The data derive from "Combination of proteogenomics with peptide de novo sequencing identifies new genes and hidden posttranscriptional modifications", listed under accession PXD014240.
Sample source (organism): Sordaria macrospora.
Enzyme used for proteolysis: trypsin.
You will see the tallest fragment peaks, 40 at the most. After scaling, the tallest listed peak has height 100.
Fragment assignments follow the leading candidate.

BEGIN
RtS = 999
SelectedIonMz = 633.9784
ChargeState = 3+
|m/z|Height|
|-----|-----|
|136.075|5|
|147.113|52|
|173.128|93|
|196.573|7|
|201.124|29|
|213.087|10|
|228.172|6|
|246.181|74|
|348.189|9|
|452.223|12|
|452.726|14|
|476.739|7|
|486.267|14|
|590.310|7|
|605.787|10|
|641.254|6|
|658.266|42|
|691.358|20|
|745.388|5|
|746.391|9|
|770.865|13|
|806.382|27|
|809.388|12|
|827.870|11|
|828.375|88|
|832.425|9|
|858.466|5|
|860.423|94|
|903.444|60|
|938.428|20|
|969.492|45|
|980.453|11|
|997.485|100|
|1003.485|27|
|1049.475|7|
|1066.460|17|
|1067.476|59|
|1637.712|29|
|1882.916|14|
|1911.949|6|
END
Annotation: y1 +K 147.113, y2 +V 246.181, y5 +TQD 590.310, y6 +T 691.358, y7 +D 806.382, y8 +P 903.444, y8 2+ 452.223, b4 486.267, b6 +PY 746.391, b7 +N 860.423, b8 +H 997.485, b14 2+ 827.870, y2-H2O 228.172, b8-NH3 980.453, b14-NH3 1637.712, a7 832.425, a8 969.492, internal-PD 213.087, internal-PDTTQD 658.266, imm Y 136.075
Shortlist:
  DTLRPYNHPDTTQDVK (prob. 99%)
Molecular formula: C81H126N24O29
Calculated mass: 1898.9123 Da
Error: +0.6 ppm
Matched intensity: 59%
Residues the ladder does not order: D1-R4, P5-Y6, T12-D14